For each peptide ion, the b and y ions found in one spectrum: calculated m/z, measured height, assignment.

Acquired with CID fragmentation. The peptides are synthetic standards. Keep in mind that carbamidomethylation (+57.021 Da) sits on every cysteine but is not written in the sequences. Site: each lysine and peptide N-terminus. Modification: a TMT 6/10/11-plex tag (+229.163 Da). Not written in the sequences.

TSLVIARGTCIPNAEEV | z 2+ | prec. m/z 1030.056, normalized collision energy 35
BEGIN PEAKS
1. (418.250,3) "b2"
2. (514.327,8) "b8++"
3. (531.334,4) "b3"
4. (630.402,8) "b4"
5. (644.866,5) "b10++"
6. (658.304,10) "y6"
7. (701.408,100) "b11++"
8. (715.359,4) "y13++"
9. (743.486,9) "b5"
10. (749.934,1) "b12++"
11. (771.388,15) "y7"
12. (806.956,13) "b13++"
13. (814.524,11) "b6"
14. (842.474,28) "b14++"
15. (906.996,25) "b15++"
16. (931.419,11) "y8"
17. (970.625,6) "b7"
18. (971.517,30) "b16++"
19. (1128.694,1) "b9"
20. (1245.589,1) "y11"
21. (1288.724,3) "b10"
22. (1316.626,6) "y12"
23. (1401.809,19) "b11"
24. (1429.710,5) "y13"
25. (1528.779,3) "y14"
26. (1728.895,1) "y16"
END PEAKS

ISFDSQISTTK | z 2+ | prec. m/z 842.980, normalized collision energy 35
BEGIN PEAKS
1. (343.254,16) "b1"
2. (376.276,13) "y1"
3. (430.286,10) "b2"
4. (477.323,12) "y2"
5. (577.355,7) "b3"
6. (578.371,13) "y3"
7. (665.403,43) "y4"
8. (692.382,100) "b4"
9. (778.487,24) "y5"
10. (779.414,14) "b5"
11. (906.546,9) "y6"
12. (907.472,28) "b6"
13. (993.578,93) "y7"
14. (1020.556,25) "b7"
15. (1107.588,10) "b8"
16. (1108.605,19) "y8"
17. (1208.636,4) "b9"
18. (1255.673,10) "y9"
19. (1309.684,4) "b10"
20. (1342.705,36) "y10"
END PEAKS

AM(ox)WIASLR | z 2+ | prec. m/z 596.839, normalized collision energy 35
BEGIN PEAKS
1. (175.119,43) "y1"
2. (288.203,18) "y2"
3. (301.207,66) "b1"
4. (375.235,31) "y3"
5. (446.272,32) "y4"
6. (448.243,31) "b2"
7. (559.356,49) "y5"
8. (634.322,45) "b3"
9. (745.436,57) "y6"
10. (747.406,81) "b4"
11. (818.443,100) "b5"
12. (892.471,49) "y7"
13. (905.475,69) "b6"
14. (1018.559,70) "b7"
END PEAKS